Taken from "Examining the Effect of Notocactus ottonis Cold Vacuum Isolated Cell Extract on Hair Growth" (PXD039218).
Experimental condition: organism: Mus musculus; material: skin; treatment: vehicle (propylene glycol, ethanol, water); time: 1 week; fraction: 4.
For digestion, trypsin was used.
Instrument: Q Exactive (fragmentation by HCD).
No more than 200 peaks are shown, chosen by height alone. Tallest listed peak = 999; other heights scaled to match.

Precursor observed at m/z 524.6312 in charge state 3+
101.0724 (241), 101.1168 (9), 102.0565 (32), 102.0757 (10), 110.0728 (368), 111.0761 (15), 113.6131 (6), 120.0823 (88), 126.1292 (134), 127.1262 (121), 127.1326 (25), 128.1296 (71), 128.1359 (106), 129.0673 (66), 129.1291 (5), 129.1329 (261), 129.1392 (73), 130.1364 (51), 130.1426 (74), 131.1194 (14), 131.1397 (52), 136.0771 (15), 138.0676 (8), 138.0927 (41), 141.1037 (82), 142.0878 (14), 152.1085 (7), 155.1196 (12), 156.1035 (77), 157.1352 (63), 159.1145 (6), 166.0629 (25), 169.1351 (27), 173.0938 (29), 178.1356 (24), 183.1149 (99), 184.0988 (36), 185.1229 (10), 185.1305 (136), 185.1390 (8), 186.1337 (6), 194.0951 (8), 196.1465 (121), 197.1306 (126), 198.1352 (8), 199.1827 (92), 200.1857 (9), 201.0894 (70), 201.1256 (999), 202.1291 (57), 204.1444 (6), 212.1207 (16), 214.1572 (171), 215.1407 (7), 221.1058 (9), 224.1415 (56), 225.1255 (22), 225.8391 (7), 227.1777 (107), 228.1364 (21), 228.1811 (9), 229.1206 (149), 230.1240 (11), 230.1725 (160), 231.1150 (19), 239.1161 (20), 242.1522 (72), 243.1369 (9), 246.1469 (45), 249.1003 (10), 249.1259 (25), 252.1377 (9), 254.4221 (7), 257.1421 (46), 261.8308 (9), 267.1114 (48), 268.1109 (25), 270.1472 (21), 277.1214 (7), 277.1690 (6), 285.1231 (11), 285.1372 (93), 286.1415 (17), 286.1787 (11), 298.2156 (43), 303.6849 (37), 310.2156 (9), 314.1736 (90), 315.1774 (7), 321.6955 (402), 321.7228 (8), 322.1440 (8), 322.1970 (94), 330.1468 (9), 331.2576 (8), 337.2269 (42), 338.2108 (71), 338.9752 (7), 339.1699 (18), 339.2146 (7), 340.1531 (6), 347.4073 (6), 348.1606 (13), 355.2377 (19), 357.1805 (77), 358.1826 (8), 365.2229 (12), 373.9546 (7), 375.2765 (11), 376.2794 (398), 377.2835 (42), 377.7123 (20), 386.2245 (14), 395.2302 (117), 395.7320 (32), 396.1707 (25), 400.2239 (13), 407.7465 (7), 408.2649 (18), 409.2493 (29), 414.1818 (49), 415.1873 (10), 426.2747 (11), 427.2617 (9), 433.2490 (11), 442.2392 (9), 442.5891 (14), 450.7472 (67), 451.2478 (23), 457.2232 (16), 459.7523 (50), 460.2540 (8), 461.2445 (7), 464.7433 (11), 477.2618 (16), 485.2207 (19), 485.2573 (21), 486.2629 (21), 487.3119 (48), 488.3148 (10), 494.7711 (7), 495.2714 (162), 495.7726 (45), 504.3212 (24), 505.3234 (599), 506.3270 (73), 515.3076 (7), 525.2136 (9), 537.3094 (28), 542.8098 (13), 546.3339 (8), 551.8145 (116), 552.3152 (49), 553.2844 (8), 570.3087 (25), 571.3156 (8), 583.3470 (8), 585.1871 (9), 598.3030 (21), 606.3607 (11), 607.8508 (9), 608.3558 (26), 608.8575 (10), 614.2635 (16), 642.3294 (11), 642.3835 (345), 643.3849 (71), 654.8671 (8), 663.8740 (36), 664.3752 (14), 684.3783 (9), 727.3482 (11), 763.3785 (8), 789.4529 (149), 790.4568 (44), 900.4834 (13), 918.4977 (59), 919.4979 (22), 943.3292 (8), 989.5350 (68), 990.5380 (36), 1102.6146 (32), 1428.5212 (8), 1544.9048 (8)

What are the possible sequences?
DLQILAEFHEK(+229.16) [99%]

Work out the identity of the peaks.
y1 at 376.28, y2 at 505.32, y3 at 642.38, y3^2 at 321.70, y4 at 789.45, y4^2 at 395.23, y5 at 918.50, y5^2 at 459.75, y6 at 989.54, y6^2 at 495.27, y7 at 1102.61, y7^2 at 551.81, y8^2 at 608.36, b2 at 229.12, b3 at 357.18, b5 at 583.35, y2-18 at 487.31, y4-18^2 at 386.22, y5-18 at 900.48, y5-18^2 at 450.75, y6-18^2 at 486.26, y7-18^2 at 542.81, y9-17^2 at 663.87, b3-18 at 339.17, b3-17 at 340.15, a2 at 201.13, int(LA-28) at 157.14, int(AE-28) at 173.09, int(LA) at 185.13, int(IL-28) at 199.18, int(AE) at 201.09, int(LQ-28) at 214.16, int(IL) at 227.18, int(HE-28) at 239.12, int(LQ) at 242.15, int(HE-18) at 249.10, int(EF-28) at 249.13, int(FH-28) at 257.14, int(HE) at 267.11, int(EF) at 277.12, int(FH) at 285.14, int(ILA) at 298.22, int(LAE) at 314.17, int(AEF-18) at 330.15, int(AEF) at 348.16, int(LQI) at 355.24, int(EFH-18) at 396.17, int(EFH) at 414.18, int(QILA) at 426.27, int(ILAE) at 427.26, int(LAEF) at 461.24, int(AEFH) at 485.22, Q immonium at 101.07, E immonium at 102.06, H immonium at 110.07, F immonium at 120.08, tag ion at 230.17, reporter ion at 126.13, reporter ion at 127.13, reporter ion at 127.13, reporter ion at 128.13, reporter ion at 128.14, reporter ion at 129.13, reporter ion at 129.13, reporter ion at 129.14, reporter ion at 130.14, reporter ion at 130.14, reporter ion at 131.14, Q immonium isotope at 102.08, H immonium isotope at 111.08, int(LA) isotope at 186.13, int(IL-28) isotope at 200.19, a2 isotope at 202.13, int(IL) isotope at 228.18, b2 isotope at 230.12, int(FH) isotope at 286.14, int(LAE) isotope at 315.18, y3^2 isotope at 322.20, b3 isotope at 358.18, y1 isotope at 377.28, y4^2 isotope at 395.73, int(EFH) isotope at 415.19, y5-18^2 isotope at 451.25, y5^2 isotope at 460.25, y2-18 isotope at 488.31, y6^2 isotope at 495.77, y2 isotope at 506.33, y7^2 isotope at 552.32, y8^2 isotope at 608.86, y3 isotope at 643.38, y9-17^2 isotope at 664.38, y4 isotope at 790.46, y5 isotope at 919.50, y6 isotope at 990.54

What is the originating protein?
Serine protease inhibitor A3K (Serpina3k, P07759, Mus musculus), residues 145 to 155; number of other genes with the same peptide: 1.